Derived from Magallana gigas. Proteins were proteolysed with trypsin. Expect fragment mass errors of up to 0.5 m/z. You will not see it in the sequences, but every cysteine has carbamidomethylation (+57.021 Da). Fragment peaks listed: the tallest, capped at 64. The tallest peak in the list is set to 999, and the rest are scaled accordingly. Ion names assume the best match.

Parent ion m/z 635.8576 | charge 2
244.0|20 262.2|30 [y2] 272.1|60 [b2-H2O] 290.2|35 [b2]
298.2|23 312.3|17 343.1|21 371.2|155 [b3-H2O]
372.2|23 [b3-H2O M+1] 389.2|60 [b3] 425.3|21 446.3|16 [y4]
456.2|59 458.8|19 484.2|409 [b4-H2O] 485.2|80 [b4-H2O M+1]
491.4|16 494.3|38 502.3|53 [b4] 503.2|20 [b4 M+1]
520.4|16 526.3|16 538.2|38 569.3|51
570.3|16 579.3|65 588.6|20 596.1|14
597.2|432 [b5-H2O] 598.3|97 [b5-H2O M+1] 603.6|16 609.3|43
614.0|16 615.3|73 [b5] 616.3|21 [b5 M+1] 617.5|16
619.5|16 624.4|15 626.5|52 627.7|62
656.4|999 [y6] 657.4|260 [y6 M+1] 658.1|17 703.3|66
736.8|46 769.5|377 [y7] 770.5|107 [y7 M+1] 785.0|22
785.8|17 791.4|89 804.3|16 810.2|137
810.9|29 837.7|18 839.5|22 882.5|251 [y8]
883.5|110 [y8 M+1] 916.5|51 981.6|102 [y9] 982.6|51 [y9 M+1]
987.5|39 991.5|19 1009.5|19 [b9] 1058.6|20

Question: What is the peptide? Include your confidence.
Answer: ECVIIPIAIDK
Probability: 99%

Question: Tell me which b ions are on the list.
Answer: b2, b3, b4, b5 and b9.

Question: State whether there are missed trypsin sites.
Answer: Missed sites: 0.

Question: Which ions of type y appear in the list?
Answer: y2, y4, y6, y7, y8 and y9.